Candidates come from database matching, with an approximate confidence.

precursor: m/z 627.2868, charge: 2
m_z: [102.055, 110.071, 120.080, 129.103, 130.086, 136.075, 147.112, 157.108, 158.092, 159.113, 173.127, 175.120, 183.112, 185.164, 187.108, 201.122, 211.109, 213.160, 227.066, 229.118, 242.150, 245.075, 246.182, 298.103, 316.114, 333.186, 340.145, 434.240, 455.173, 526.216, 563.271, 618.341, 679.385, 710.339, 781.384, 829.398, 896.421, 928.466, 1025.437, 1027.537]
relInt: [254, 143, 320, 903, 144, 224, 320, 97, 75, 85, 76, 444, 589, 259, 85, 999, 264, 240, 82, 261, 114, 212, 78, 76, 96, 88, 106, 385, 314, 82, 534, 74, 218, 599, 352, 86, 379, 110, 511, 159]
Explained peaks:
ion	m/z
a2	201.122
y6	710.339
y5	563.271
y9	1025.437
y1	175.120
y4	434.240
y8	896.421
y7	781.384
Imm-F	120.080
b4-H2O	455.173
b2-H2O	211.109
b2	229.118
a1	102.055
int ED	245.075
b3-H2O	340.145
y1-H2O	157.108
int EDA	316.114
y3	333.186
int ED-H2O	227.066
b5-H2O	526.216
int EDA-H2O	298.103
y1-NH3	158.092
Match: EVEDAFETSAR
Confidence in the match: firm, 99%
Alternatives: none close
Modified residues: none
Molecular formula: C52H80N14O22
Bond coverage: 8 of 10
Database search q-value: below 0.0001
Protein match: Sorbitol dehydrogenase (SDH, Q9FJ95)
Species: Arabidopsis thaliana
Neutral mass: 1252.559 Da
Order not shown by the fragments: E1-V2, S9-A10

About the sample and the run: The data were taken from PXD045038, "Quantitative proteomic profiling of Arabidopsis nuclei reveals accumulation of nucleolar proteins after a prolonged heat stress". Taxonomy: Arabidopsis thaliana. Experimental condition: strain: Col-0; material: seedling nuclei; time: 15-day-old seedlings; medium: MS medium with 1% sucrose; extract: nuclear protein extract. Protease for the digest: trypsin. Note that the instrument was Q Exactive Plus.